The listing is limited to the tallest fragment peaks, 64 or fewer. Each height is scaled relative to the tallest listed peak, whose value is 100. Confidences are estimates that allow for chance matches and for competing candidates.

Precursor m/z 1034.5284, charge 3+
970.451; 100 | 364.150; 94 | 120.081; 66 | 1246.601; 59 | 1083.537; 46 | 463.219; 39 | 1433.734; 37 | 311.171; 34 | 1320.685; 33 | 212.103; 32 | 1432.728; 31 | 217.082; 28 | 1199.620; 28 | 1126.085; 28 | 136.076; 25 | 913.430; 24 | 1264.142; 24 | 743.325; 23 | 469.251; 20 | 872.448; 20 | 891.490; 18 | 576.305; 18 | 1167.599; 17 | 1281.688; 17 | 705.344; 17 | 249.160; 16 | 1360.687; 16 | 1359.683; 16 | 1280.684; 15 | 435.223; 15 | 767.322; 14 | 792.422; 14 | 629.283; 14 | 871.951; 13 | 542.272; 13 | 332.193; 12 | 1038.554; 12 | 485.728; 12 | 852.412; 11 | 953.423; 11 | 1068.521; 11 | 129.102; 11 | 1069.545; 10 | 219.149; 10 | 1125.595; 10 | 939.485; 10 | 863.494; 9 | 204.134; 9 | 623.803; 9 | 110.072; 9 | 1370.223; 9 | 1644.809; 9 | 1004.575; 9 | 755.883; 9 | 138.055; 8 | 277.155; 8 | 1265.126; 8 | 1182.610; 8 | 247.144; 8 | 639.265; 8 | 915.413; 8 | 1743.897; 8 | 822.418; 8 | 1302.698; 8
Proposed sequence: TDFVLEFPRPVMPNVIYIGGINC(+57.02)HQGK
Confidence: high
Alternatives: none found
Formula: C141H217N37O38S2 | Theoretical neutral mass: 3100.5627 Da | Mass error: +0.2 ppm | Bonds covered: 18 of 26
Ions assigned:
970.451 y9
364.150 b3
120.081 imm(F)
1246.601 y11
1083.537 y10
463.219 b4
1433.734 b12 isotope
311.171 int PNV
212.103 int PN
1432.728 b12
217.082 b2
136.076 imm(Y)
913.430 y8
743.325 y6
469.251 y4
872.448 b15^2 isotope
576.305 b5
705.344 b6
249.160 int IY-CO
1360.687 y12 isotope
1359.683 y12
435.223 a4
629.283 y5
871.951 b15^2
542.272 y10^2
332.193 y3
485.728 y9^2
852.412 b7
953.423 y9-NH3
129.102 y1-H2O
219.149 int FV-CO
1125.595 y20^2
204.134 y2
623.803 y11^2
110.072 imm(H)
277.155 int IY
247.144 int FV
822.418 b14^2

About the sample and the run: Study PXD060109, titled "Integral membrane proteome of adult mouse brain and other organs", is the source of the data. The sample under study is from Mus musculus. Sample details: genotype: wild type; material: kidney; extract: integral membrane fraction (carbonate-extracted); time: adult. Digest: trypsin.